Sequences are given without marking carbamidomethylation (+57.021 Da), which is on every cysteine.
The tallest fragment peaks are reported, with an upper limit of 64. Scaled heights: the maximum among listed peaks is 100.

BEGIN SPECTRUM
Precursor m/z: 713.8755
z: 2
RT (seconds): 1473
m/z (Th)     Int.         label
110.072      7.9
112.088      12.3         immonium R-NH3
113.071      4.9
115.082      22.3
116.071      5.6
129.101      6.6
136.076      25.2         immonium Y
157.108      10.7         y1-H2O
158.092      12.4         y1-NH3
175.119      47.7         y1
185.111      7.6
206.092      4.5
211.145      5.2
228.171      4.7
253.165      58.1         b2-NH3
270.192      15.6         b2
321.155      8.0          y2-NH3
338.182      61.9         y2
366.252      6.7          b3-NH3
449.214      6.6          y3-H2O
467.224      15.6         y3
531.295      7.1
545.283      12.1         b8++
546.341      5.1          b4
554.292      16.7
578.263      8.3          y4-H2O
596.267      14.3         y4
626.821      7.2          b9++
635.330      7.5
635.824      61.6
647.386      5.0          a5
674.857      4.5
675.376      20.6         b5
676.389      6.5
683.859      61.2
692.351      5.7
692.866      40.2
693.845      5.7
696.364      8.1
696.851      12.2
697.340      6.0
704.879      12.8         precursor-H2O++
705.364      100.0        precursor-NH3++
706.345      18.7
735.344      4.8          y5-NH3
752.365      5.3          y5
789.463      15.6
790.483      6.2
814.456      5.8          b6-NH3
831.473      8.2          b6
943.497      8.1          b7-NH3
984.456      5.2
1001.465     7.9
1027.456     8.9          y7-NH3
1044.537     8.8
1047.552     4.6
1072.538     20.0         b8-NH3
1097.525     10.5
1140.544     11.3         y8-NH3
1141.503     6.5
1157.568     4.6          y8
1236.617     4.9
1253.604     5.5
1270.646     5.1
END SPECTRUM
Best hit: IRLYEREEYR
Estimated confidence: almost certain
Mods: none
Precursor error: -0.0 ppm
Share of listed intensity explained: 57%
Protein: Gamma-crystallin D (Crygd, P04342)
Protein's organism: Mus musculus
Observed mass: 1425.736 Da
Order taken from the database: I1-R2, L3-Y4

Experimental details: Origin (species): Mus musculus. Sample conditions: strain: C57BL/6J; material: retina; extract: global proteome (no glycan enrichment). Protease for the digest: trypsin. The peptides were measured on LTQ Orbitrap Velos.